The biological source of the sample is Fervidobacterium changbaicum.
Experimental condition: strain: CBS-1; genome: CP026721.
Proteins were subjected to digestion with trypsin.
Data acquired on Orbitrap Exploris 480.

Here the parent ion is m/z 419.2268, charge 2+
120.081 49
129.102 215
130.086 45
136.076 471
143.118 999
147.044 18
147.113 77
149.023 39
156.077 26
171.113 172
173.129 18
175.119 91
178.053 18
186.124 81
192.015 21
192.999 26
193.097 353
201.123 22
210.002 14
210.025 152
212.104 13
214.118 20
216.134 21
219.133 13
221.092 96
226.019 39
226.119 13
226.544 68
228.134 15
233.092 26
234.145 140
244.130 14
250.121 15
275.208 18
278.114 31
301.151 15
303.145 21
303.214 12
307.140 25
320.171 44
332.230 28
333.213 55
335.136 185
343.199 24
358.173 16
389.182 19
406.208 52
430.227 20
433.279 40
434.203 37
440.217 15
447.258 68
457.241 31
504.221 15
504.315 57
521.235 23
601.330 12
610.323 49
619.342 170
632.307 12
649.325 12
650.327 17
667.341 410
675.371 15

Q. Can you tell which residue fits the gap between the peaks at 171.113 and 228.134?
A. A gap of 57.021 fits glycine (G), residue mass 57.021.

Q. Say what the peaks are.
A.
  147.11 y1
  234.15 y2
  333.21 y3
  447.26 y4
  610.32 y5
  667.34 y6
  171.11 b2
  228.13 b3
  129.10 y1-18
  130.09 y1-17
  216.13 y2-18
  430.23 y4-17
  649.33 y6-18
  143.12 a2
  186.12 internal-NV-28
  193.10 internal-GY-28
  214.12 internal-NV
  221.09 internal-GY
  250.12 internal-YN-28
  278.11 internal-YN
  301.15 internal-NVS
  335.14 internal-GYN
  434.20 internal-GYNV
  136.08 imm Y

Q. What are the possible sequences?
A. GLGYNVSK - 99%

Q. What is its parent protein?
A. Redox-sensing transcriptional repressor Rex (rex, A0ABX5QQ72), residues 59 to 66.

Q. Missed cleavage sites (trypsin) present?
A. None were missed.